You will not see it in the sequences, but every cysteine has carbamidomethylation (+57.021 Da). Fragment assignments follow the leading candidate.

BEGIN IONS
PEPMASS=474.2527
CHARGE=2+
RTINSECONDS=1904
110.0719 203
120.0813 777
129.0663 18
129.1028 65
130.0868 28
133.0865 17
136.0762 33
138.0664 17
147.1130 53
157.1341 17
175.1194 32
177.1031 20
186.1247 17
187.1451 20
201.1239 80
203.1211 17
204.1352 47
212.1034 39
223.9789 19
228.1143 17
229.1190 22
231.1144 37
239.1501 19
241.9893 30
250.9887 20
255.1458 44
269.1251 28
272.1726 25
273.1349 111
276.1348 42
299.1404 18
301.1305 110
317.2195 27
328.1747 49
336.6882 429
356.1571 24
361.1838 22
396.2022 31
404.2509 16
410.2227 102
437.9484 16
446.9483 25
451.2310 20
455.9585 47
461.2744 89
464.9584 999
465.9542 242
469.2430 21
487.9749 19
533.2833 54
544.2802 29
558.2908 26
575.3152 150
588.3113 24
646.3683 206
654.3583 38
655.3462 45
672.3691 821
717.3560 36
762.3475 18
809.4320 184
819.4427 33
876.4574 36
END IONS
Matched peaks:
120.08: imm F
129.07: b2
129.10: y1-H2O
130.09: y1-NH3
147.11: y1
186.12: y2-H2O
201.12: internal SL
204.14: y2
212.10: internal PN
269.13: internal PNG
276.13: b3
317.22: y3
328.17: y7-NH3^2+
336.69: y7^2+
356.16: internal PNGS
404.25: y4
410.22: y8^2+
461.27: y5
469.24: internal PNGSL
558.29: y6-NH3
575.32: y6
654.36: y7-H2O
655.35: y7-NH3
672.37: y7
819.44: y8
876.46: y9
First choice: AGFPNGSLGK - very high
Modifications: none; Calculated mass: 946.4872 Da; Precursor mass error: +3.8 ppm; Backbone bonds with an ion: 9 of 9; From protein: G-protein coupled receptor family C group 5 member B (GPRC5B, Q9NZH0); Taxon: Homo sapiens; Measured neutral mass: 946.491 Da

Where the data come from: This one is from Homo sapiens. MS2 fragmentation method: HCD.